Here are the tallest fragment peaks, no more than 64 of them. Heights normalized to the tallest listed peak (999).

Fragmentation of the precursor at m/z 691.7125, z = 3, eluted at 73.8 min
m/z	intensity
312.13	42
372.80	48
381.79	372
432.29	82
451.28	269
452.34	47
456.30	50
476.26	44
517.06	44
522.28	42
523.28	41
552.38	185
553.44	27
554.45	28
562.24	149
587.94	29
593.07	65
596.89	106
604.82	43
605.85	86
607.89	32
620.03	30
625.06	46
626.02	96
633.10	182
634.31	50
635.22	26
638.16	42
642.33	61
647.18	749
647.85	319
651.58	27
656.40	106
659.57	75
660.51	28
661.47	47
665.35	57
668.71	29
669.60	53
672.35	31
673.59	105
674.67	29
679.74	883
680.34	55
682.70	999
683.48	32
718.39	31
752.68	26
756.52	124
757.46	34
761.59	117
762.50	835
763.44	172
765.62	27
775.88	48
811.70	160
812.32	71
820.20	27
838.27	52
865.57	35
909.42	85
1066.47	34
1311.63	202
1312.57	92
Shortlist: {"[+304.2071]-TPVC[+45.9877]SIDGSTPITK[+304.2071]": "99%"}
Precursor error: +0.7 ppm
Matched intensity: 48%
Backbone bonds with an ion: 7 of 13
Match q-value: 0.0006
Protein: Reticulon-3 (RTN3, O95197)
Position in protein: 387-400
Neutral mass: 2072.116 Da
Annotation: [(381.79, "y4++"), (432.29, "y5++"), (451.28, "y1"), (452.34, "y1 iso1"), (552.38, "y2"), (553.44, "y2 iso1"), (562.24, "b8++ or y8++"), (596.89, "b9-H2O++"), (605.85, "b9++"), (647.18, "b10-H2O++"), (656.40, "b10++"), (665.35, "y3"), (761.59, "b12++"), (762.50, "y4"), (763.44, "y4 iso1"), (811.70, "b13++"), (838.27, "b5"), (1066.47, "b7"), (1311.63, "b10"), (1312.57, "b10 iso1")]

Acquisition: Sample from Homo sapiens. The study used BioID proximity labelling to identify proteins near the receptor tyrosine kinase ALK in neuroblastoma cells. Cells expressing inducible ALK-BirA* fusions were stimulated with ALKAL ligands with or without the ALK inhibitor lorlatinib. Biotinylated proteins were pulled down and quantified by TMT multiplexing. Sample details: strain: neuroblastoma cell line expressing inducible ALK-BirA*; material: cells; extract: streptavidin pull-down of biotinylated proteins. Protease for the digest: trypsin. Run on Orbitrap Fusion Lumos, fragmented with CID. Low-resolution MS/MS; allow 0.5 m/z on fragment masses.